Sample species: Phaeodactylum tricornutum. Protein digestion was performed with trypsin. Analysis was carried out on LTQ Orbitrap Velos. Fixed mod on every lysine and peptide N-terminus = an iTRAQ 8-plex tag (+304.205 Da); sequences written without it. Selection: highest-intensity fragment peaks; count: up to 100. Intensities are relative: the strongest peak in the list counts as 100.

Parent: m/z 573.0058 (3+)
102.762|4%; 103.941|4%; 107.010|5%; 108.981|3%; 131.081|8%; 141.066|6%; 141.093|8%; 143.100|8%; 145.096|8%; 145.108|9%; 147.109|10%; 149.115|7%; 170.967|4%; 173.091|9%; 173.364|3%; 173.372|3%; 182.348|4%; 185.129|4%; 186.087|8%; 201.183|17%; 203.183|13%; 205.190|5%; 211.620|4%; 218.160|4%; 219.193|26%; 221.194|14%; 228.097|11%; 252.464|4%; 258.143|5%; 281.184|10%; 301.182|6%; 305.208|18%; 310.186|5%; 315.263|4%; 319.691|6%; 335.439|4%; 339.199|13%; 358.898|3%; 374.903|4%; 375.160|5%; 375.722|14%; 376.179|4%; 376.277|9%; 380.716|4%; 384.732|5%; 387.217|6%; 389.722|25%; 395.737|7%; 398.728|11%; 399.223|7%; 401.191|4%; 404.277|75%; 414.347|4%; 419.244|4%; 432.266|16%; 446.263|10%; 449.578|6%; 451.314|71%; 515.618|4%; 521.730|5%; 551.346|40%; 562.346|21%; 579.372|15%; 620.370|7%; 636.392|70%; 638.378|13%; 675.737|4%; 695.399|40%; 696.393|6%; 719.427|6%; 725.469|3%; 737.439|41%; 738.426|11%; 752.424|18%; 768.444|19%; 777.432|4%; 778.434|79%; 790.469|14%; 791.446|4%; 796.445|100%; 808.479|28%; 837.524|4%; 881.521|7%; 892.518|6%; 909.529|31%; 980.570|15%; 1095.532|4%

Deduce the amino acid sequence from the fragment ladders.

Precursor: m/z 573.0058; charge: 3+; neutral mass: 1715.996 Da.

y series, C-terminal end first, starting from the mass of water plus a proton (19.018):
y1 451.314: +432.296 = K(+304.21)
y2 579.372: +128.058 = Q
y3 636.392: +57.020 = G
y4 737.439: +101.047 = T
y5 808.479: +71.040 = A
Step from the final y ion to the whole peptide (MH+): 908.52 = an unread stretch

Beginning at a proton (1.007), read the b ions from the N-terminus:
b1 404.277: +403.270 = V with the terminal +304.21
b2 551.346: +147.069 = F
b3 638.378: +87.032 = S
b4 695.399: +57.021 = G
b5 796.445: +101.046 = T
b6 909.529: +113.084 = L/I
b7 980.570: +71.041 = A

The matching sequence is VFSGTIATGQK, which has a calculated mass of 1716.003 Da. The steps do not tell L from I, so the letters chosen there are not shown by the ladders.

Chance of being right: 99%
Labelled peaks:
internal AT-CO: 145.096
internal AT: 173.091
internal IA: 185.129
internal GQ: 186.087
cleaved tag: 305.208
y3-NH3++: 310.186
y5-H2O++: 395.737
b1: 404.277
y1: 451.314
b2: 551.346
y2-NH3: 562.346
y2: 579.372
b3-H2O: 620.370
y3: 636.392
b3: 638.378
b4: 695.399
y4-H2O: 719.427
y4: 737.439
b5-H2O: 778.434
y5-H2O: 790.469
y5-NH3: 791.446
b5: 796.445
y5: 808.479
b6: 909.529
b7: 980.570